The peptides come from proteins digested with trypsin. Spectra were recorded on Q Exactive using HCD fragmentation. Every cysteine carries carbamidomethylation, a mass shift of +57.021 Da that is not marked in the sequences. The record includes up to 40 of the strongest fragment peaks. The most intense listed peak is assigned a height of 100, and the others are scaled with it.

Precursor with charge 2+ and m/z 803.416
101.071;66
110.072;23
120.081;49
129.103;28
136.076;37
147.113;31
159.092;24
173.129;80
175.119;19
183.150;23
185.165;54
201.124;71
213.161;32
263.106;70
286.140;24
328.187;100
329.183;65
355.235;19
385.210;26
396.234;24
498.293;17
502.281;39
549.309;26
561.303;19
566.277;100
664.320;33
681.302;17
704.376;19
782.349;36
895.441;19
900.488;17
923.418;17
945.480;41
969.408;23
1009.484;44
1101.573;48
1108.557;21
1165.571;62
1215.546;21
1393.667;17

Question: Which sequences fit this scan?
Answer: LVDIGVNLTDPM(+15.99)FR
ID confidence: 0.99

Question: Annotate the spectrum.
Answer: {"566.277": "y4", "328.187": "b3", "329.183": "int NLT", "1165.571": "y10", "185.165": "a2", "120.081": "imm(F)", "1101.573": "y10-CH4SO", "1009.484": "y8", "945.480": "y8-CH4SO", "502.281": "y4-CH4SO", "782.349": "y6", "213.161": "b2", "385.210": "int VDIG", "286.140": "int DIG", "1108.557": "y9", "895.441": "y7", "175.119": "y1", "1393.667": "y12", "681.302": "y5", "498.293": "b5"}